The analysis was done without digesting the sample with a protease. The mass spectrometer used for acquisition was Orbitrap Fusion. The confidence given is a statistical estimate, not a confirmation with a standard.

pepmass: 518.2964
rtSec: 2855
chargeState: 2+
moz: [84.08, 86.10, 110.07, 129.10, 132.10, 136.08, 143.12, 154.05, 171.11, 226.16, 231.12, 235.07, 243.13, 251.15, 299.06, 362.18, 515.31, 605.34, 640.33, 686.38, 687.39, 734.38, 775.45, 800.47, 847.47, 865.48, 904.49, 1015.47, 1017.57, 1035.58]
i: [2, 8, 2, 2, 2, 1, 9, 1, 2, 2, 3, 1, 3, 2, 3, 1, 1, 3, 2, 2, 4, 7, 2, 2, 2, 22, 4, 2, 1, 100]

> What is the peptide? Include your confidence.
GLPKHLEEL [85%]; LGPKHELEL [15%]
The fragments do not clearly separate these candidates.

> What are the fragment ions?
{"y1": 132.10, "y5": 640.33, "y7": 865.48, "b2": 171.11, "b7": 775.45, "b8": 904.49, "y2-H2O": 243.13, "y7-H2O": 847.47, "b5-H2O": 515.31, "a2": 143.12, "prec": 1035.58, "int PKHLE": 605.34, "int PKHLEE": 734.38, "Imm-K-NH3": 84.08, "Imm-L/I": 86.10, "Imm-H": 110.07}

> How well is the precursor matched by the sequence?
The deviation from the calculated m/z of 518.2953 is +2.1 ppm.